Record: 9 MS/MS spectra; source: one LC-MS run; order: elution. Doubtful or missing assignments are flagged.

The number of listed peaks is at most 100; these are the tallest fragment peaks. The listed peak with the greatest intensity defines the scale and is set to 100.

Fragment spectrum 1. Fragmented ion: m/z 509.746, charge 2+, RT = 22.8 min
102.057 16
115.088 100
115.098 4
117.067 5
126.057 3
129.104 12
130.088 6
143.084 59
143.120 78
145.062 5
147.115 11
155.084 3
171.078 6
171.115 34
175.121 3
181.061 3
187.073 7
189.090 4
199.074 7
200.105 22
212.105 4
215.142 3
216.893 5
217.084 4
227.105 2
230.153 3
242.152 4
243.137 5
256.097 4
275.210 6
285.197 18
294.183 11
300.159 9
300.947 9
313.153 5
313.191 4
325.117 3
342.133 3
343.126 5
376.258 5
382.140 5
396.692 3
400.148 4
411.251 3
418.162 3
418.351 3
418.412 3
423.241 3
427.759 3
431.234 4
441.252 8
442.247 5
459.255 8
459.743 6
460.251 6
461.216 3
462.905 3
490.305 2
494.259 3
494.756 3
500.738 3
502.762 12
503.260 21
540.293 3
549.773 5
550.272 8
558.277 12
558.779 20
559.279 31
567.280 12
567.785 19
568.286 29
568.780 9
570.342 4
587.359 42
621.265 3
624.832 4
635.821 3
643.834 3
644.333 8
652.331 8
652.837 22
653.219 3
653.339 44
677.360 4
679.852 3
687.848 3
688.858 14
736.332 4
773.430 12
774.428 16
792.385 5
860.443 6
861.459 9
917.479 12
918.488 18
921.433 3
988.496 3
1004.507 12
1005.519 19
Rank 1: PEDHEHVR
P(correct): 65%
Measured neutral mass: 1017.477 Da
Fragment ions:
- 102.057: immonium E
- 792.385: y6
- 677.360: y5
- 461.216: y7^2+
- 540.293: y4
- 396.692: y6^2+
- 175.121: y1
- 342.133: b3
- 411.251: y3
- 500.738: prec-18^2+
- 921.433: y7
- 227.105: b2

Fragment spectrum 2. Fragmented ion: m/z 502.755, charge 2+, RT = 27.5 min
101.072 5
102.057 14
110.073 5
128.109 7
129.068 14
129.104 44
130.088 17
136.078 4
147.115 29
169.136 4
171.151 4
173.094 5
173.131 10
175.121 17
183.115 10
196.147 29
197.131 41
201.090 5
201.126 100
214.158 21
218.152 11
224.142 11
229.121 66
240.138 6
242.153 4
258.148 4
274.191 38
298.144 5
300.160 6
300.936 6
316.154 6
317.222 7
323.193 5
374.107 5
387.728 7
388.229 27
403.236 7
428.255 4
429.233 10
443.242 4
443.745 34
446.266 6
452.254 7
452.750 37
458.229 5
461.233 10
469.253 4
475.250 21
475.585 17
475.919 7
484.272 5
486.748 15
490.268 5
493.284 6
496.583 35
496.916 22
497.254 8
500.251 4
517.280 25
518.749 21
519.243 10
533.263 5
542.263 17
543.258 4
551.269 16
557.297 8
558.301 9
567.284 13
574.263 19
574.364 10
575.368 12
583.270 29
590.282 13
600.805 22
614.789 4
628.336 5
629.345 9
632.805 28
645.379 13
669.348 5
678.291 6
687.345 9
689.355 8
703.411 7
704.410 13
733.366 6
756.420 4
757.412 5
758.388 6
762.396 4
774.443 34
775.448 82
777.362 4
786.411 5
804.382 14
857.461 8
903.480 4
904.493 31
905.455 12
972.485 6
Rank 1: VTDVGGVDDK
P(correct): 99%
PTMs: none; Measured neutral mass: 1003.495 Da; Specificity: one end was not made by the enzyme
Fragment ions:
- 201.126: b2
- 129.104: y1-18
- 147.115: y1
- 130.088: y1-17
- 804.382: y8
- 590.282: y6
- 183.115: b2-18
- 173.131: a2
- 689.355: y7
- 316.154: b3
- 628.336: b7
- 298.144: b3-18
- 458.229: y4-18
- 533.263: y5

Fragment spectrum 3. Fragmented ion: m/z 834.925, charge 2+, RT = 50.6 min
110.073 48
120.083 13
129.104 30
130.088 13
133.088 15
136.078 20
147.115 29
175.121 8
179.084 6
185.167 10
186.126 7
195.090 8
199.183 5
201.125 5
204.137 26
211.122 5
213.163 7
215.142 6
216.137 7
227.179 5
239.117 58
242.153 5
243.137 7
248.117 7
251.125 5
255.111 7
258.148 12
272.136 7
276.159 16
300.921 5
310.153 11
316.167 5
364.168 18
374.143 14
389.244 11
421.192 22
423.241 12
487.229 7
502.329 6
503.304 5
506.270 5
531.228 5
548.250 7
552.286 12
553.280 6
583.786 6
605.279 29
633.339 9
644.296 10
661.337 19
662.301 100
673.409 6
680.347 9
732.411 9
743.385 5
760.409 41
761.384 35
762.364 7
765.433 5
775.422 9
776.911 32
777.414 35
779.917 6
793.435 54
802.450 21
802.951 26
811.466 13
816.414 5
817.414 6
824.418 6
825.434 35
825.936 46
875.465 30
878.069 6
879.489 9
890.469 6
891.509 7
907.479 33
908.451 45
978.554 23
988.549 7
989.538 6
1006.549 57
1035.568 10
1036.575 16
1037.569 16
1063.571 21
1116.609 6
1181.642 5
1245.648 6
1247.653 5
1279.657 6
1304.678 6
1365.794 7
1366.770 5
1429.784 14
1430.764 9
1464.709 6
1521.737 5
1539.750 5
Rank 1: DREFIVFVGPSGC[Carbamidomethyl]GK via the M+1 peak
P(correct): 99%
PTMs: carbamidomethylation on C13; Measured neutral mass: 1667.835 Da (M+1 peak)
Fragment ions:
- 662.301: y7
- 1006.549: b8
- 760.409: b6
- 777.414: y14^2+ isotope
- 907.479: b7
- 776.911: y14^2+
- 129.104: y1-18
- 147.115: y1
- 605.279: y6
- 204.137: y2
- 978.554: a8
- 421.192: y4
- 1063.571: b9
- 661.337: b5
- 364.168: y3
- 130.088: y1-17
- 120.083: immonium F
- 552.286: y11-17^2+
- 644.296: y7-18
- 879.489: a7
- 732.411: a6
- 633.339: a5
- 186.126: y2-18
- 548.250: b4
- 272.136: b2
- 255.111: b2-17
- 1304.678: b12
- 1464.709: b13
- 1247.653: b11
- 531.228: b4-17
- 1521.737: b14
- 743.385: b6-17

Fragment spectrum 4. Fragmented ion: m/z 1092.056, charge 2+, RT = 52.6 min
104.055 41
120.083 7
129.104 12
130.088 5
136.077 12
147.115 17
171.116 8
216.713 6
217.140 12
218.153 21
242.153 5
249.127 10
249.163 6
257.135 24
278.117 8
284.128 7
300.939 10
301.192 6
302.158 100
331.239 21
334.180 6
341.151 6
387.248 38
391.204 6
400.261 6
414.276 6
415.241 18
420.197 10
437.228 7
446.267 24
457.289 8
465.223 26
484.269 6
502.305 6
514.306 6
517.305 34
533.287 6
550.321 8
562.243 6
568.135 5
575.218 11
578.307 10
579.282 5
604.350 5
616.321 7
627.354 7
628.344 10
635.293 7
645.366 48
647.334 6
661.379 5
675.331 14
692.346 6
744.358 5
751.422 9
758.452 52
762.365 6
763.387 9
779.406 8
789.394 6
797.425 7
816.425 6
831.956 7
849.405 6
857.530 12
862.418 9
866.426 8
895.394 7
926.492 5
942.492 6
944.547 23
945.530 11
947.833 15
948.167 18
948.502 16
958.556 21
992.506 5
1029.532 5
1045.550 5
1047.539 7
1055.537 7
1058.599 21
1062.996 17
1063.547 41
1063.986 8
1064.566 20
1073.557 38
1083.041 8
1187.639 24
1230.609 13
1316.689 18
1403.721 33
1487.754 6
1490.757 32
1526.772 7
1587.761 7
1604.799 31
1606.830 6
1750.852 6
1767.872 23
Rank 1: IGMIYNSSEENSVIQADLAK via the M+1 peak
P(correct): 99%
PTMs: none; Measured neutral mass: 2182.097 Da (M+1 peak)
Fragment ions:
- 302.158: b3
- 758.452: y7
- 645.366: y6
- 104.055: immonium M
- 387.248: a4
- 517.305: y5
- 1403.721: y13
- 1490.757: y14
- 1604.799: y15
- 465.223: internal GMIY
- 446.267: y4
- 1187.639: y11
- 944.547: y9
- 1767.872: y16
- 1058.599: y10
- 218.153: y2
- 331.239: y3
- 415.241: b4
- 1316.689: y12
- 147.115: y1
- 675.331: b6-17
- 136.077: immonium Y
- 129.104: y1-18
- 628.344: y6-17
- 578.307: b5
- 278.117: internal YN
- 1083.041: prec-17^2+
- 171.116: b2
- 866.426: b8
- 627.354: y6-18
- 1587.761: y15-17
- 391.204: internal IYN
- 762.365: b7-17
- 692.346: b6
- 1750.852: y16-17
- 130.088: y1-17
- 242.153: internal IQ

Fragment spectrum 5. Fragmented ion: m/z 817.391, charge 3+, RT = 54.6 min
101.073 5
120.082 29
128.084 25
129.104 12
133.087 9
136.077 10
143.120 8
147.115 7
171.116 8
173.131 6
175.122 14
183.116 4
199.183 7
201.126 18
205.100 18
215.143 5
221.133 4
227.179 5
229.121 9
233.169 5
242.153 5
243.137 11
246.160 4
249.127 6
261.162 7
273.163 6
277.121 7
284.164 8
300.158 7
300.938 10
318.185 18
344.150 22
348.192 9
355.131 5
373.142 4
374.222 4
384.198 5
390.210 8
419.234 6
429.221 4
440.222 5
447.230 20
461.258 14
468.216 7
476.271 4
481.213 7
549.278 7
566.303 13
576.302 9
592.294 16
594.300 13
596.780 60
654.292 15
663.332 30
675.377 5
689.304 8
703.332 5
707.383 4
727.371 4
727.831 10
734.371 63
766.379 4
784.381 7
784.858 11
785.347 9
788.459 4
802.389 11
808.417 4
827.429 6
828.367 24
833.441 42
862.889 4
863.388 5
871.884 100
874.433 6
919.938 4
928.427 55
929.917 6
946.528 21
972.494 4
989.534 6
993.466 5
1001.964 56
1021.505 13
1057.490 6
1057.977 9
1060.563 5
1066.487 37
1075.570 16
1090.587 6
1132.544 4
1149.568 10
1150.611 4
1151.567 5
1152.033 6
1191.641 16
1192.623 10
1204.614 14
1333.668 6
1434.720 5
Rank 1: FGIEFISSNFN[Deamidated]GEC[Carbamidomethyl]SREEVAR via the M+1 peak
P(correct): 90%
PTMs: deamidation on N11 and carbamidomethylation on C14; Measured neutral mass: 2449.151 Da (M+1 peak)
Fragment ions:
- 871.884: y15^2+
- 596.780: y10^2+
- 1001.964: y17^2+
- 928.427: y16^2+
- 1066.487: y18^2+
- 120.082: immonium F
- 828.367: y14^2+
- 447.230: b4
- 318.185: b3
- 205.100: b2
- 654.292: y11^2+
- 175.122: y1
- 594.300: b5
- 566.303: a5
- 784.858: y13^2+
- 727.831: y12^2+
- 1057.977: y18-17^2+
- 390.210: internal IEF
- 300.158: internal GIE
- 419.234: a4
- 246.160: y2
- 429.221: b4-18
- 707.383: b6

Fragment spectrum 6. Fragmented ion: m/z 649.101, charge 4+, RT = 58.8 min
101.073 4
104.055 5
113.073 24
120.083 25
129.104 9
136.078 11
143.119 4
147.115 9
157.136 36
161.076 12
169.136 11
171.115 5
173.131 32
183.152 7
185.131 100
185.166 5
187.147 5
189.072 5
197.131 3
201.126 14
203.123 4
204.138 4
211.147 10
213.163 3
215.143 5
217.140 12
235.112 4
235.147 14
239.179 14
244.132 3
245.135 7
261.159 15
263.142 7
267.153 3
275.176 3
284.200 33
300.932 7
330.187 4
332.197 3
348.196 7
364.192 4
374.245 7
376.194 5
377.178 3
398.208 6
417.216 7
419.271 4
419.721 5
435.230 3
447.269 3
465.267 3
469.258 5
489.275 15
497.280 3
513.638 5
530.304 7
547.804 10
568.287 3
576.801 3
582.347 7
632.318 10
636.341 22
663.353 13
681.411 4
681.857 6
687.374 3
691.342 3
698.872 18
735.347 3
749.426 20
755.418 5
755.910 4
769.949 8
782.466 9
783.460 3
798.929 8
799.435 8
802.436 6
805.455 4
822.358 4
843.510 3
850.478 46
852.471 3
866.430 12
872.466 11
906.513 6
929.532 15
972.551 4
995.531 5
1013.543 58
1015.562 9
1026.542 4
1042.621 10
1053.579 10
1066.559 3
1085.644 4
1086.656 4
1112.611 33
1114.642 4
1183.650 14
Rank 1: GMPVGM[Oxidation]HASGIPTAQVIFTVLHAGGK via the M+1 peak
P(correct): 85%
PTMs: oxidation on M6; Measured neutral mass: 2592.375 Da (M+1 peak)
Fragment ions:
- 120.083: immonium F
- 929.532: y9
- 261.159: y3
- 161.076: a2
- 1042.621: y10
- 147.115: y1
- 782.466: y8
- 129.104: y1-18
- 769.949: y15^2+
- 582.347: y6
- 189.072: b2
- 104.055: immonium M
- 513.638: y15^3+
- 469.258: y5
- 204.138: y2
- 681.411: y7
- 101.073: immonium Q
- 244.132: y3-17
- 332.197: y4
- 465.267: y9^2+

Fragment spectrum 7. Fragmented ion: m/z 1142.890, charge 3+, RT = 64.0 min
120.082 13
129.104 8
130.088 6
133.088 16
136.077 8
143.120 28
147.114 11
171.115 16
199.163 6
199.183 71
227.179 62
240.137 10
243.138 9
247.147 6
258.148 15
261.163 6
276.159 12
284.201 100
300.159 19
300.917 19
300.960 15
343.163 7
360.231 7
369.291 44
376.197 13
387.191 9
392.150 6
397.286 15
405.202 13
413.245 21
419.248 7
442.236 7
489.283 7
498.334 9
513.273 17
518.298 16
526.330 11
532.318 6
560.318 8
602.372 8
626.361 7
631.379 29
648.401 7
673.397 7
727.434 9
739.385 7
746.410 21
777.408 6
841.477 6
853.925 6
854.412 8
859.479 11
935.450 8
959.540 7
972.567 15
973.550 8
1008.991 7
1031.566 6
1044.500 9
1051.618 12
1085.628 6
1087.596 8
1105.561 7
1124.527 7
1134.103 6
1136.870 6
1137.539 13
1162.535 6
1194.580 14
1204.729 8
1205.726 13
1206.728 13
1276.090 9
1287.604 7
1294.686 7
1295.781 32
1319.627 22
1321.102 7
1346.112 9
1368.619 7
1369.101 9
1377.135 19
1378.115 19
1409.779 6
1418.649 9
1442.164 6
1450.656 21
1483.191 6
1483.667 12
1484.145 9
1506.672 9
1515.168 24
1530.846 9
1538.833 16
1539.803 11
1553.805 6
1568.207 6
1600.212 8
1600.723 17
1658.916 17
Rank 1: LLGIEFDSYNGEAFYNDKM[Oxidation]DEVLDLLEEK via the M+1 peak
P(correct): 99%
PTMs: oxidation on M19; Measured neutral mass: 3425.648 Da (M+1 peak)
Fragment ions:
- 284.201: b3
- 199.183: a2
- 227.179: b2
- 369.291: a4
- 631.379: y5
- 143.120: internal LG-28
- 1515.168: y25^2+
- 1319.627: y22^2+
- 413.245: internal LGIE
- 1450.656: y24^2+
- 746.410: y6
- 300.159: internal GIE
- 1377.135: y23^2+
- 1600.723: y27^2+ isotope
- 171.115: internal LG
- 518.298: y4
- 397.286: b4
- 258.148: y2-18
- 1194.580: y20^2+
- 1137.539: y19^2+
- 120.082: immonium F
- 405.202: y3
- 276.159: y2
- 859.479: y7
- 526.330: b5
- 147.114: y1
- 1506.672: y25-17^2+
- 498.334: a5
- 1276.090: y21^2+
- 387.191: y3-18
- 1044.500: y17^2+
- 243.138: internal IE
- 935.450: y15^2+
- 129.104: y1-18
- 136.077: immonium Y
- 1087.596: y9
- 1600.212: y27^2+
- 1008.991: y16^2+
- 1368.619: y23-17^2+
- 739.385: y12^2+
- 1287.604: y22-64^2+
- 673.397: b6
- 1136.870: prec-17^3+
- 1483.191: y25-64^2+
- 853.925: y14^2+
- 130.088: y1-17
- 1442.164: y24-17^2+
- 841.477: y7-18
- 392.150: internal EFD

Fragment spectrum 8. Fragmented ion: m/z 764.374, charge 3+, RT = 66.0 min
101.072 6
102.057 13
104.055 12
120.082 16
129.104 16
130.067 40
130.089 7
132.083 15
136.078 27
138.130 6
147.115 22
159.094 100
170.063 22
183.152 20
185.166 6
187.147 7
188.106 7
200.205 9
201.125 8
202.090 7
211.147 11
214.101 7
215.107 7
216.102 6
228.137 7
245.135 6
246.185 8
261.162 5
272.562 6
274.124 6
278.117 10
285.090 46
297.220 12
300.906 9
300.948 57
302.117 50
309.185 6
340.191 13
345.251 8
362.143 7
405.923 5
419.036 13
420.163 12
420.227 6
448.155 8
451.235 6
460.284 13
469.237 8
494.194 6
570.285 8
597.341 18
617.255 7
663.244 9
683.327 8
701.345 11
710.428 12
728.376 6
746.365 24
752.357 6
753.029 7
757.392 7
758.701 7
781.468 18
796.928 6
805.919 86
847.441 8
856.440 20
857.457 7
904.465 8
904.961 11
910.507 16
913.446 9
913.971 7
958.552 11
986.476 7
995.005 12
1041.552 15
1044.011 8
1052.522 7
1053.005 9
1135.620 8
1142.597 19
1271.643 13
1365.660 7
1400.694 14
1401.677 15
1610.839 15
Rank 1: WDYNTPIEETMEALHDVVK via the M+1 peak
P(correct): 98%
PTMs: none; Measured neutral mass: 2290.100 Da (M+1 peak)
Fragment ions:
- 159.094: immonium W
- 805.919: y14^2+
- 302.117: b2
- 136.078: immonium Y
- 147.115: y1
- 183.152: internal PI-28
- 856.440: y15^2+
- 1142.597: y10
- 781.468: y7
- 597.341: y5
- 129.104: y1-18
- 910.507: y8
- 1041.552: y9
- 1610.839: y14
- 1400.694: y12
- 340.191: internal PIE
- 460.284: y4
- 102.057: immonium E
- 1271.643: y11
- 710.428: y6
- 995.005: y17^2+
- 104.055: immonium M
- 904.961: y16-17^2+
- 211.147: internal PI
- 278.117: internal YN
- 663.244: b5-17
- 469.237: internal PIEE
- 246.185: y2
- 1044.011: y18-17^2+
- 847.441: y15-18^2+
- 570.285: internal PIEET
- 345.251: y3
- 904.465: y16-18^2+
- 215.107: internal DV
- 188.106: internal NT-28
- 130.089: y1-17
- 362.143: internal ETM
- 757.392: y13^2+
- 1052.522: y18^2+
- 986.476: y17-17^2+
- 494.194: internal DYNT
- 216.102: internal NT
- 451.235: internal EALH
- 274.124: a2

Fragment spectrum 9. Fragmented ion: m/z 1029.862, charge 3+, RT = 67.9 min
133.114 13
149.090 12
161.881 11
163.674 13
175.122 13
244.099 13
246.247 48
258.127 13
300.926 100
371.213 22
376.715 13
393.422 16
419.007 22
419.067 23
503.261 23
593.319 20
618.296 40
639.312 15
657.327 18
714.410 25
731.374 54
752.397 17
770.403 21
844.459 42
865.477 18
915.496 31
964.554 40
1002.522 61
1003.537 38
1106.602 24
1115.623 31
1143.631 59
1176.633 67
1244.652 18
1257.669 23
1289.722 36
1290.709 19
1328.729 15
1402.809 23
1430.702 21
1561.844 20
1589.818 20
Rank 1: LIHTATDIVTQGFEEGEELSAILDQAER via the M+2 peak
P(correct): 70%
Other possibilities: LIHTATDIVTQ[Deamidated]GFEEGEELSAILDQAER via the M+1 peak (prob. 20%)
The 1 Da shift has two readings: isotope or deamidation.
Measured neutral mass: 3086.564 Da (M+2 peak)
Fragment ions (first sequence):
- 1176.633: b11-17
- 1002.522: y9
- 731.374: y6
- 844.459: y7
- 618.296: y5
- 964.554: b9
- 1115.623: y10
- 915.496: y8
- 503.261: y4
- 1430.702: y13
- 865.477: b8
- 1244.652: y11
- 752.397: b7
- 175.122: y1

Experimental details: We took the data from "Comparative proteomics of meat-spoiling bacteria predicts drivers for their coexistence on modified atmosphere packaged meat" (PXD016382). Cells lysed in 8 M urea by bead beating, reduced (DTT), alkylated (chloroacetamide), trypsin digested, desalted; nanoLC C18 50 min gradient on Q Exactive HF-X, DDA, HCD, positive mode, label-free quantification. The sample: material: bacterial cells; medium: meat simulation medium; time: exponential growth phase. Digested with trypsin. Fragmentation: HCD; instrument: Q Exactive HF-X.